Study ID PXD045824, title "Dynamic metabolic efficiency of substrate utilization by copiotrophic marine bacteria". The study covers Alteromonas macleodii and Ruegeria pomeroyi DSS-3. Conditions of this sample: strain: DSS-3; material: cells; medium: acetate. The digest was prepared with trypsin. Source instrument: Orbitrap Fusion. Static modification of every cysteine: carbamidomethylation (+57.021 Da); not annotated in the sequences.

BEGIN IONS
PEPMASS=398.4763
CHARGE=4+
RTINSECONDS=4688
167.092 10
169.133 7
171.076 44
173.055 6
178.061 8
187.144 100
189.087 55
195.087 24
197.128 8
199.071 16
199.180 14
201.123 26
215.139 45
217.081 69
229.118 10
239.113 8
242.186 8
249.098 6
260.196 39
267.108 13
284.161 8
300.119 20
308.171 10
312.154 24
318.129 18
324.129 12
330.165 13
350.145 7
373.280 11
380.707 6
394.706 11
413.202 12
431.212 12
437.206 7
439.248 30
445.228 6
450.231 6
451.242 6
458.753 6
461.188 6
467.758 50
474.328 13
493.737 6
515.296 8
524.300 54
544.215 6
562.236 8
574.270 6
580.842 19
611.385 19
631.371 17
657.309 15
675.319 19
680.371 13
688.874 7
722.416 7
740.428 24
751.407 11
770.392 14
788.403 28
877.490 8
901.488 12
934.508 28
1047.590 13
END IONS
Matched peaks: int(GH-28) (167.092) | y3^2 (187.144) | int(TD-28) (189.087) | int(GH) (195.087) | b2-18 (197.128) | int(TD-18) (199.071) | b2 (215.139) | int(TD) (217.081) | int(HT) (239.113) | y2-18 (242.186) | int(HE-18) (249.098) | y2 (260.196) | int(HE) (267.108) | int(TDT-18) (300.119) | int(LGH) (308.171) | b3-18 (312.154) | int(TDT) (318.129) | int(GHE) (324.129) | b3 (330.165) | y3 (373.280) | b4-18 (413.202) | b4 (431.212) | y7^2 (439.248) | y8-18^2 (458.753) | int(GHEH) (461.188) | y8^2 (467.758) | y4 (474.328) | y9-18^2 (515.296) | y9^2 (524.300) | y10^2 (580.842) | y5 (611.385) | y11^2 (631.371) | y12-17^2 (680.371) | y12^2 (688.874) | y6-18 (722.416) | y6 (740.428) | y7 (877.490) | y8 (934.508) | y9 (1047.590)
Best candidate: ITDTLLGHEHTLLK (99%)
Modified residues: none; Calculated monoisotopic mass: 1589.8777 Da; Mass error: -1.0 ppm; Explained intensity: 74%; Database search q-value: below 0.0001; Species: Ruegeria pomeroyi; Precursor neutral mass: 1589.876 Da; Order not shown by the fragments: I1-T2, L13-K14